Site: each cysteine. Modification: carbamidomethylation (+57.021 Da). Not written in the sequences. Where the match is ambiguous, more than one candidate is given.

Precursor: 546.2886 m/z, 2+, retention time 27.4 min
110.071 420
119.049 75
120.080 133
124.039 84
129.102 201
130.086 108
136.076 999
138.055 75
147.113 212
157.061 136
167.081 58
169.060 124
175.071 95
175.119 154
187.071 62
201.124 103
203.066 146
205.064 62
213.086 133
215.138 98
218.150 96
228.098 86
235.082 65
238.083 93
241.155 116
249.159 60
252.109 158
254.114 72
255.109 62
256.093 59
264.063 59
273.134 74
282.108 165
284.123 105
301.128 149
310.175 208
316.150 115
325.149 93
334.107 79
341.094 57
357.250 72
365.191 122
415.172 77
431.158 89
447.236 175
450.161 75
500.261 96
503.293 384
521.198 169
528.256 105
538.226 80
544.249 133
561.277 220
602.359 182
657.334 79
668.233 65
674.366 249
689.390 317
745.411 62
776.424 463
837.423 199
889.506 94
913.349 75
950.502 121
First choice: SDLSSVGLASR
ID confidence: 99%
Other possibilities: none found
Theoretical neutral mass: 1090.5619 Da | Precursor error: +0.7 ppm | Matched intensity: 21% | Bond coverage: 6 of 10 | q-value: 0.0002 | Order not fixed by the main ion series: S1-D2, G7-S10
Marked peaks: a2+ at 175.071; y1+ at 175.119; b2+ at 203.066; b3+ at 316.150; y5+ at 503.293; y6+ at 602.359; y7+ at 689.390; y8+ at 776.424; y9+ at 889.506

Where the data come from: Peptides were generated by digestion with trypsin. The instrument in this experiment was Q Exactive; ions were fragmented by HCD.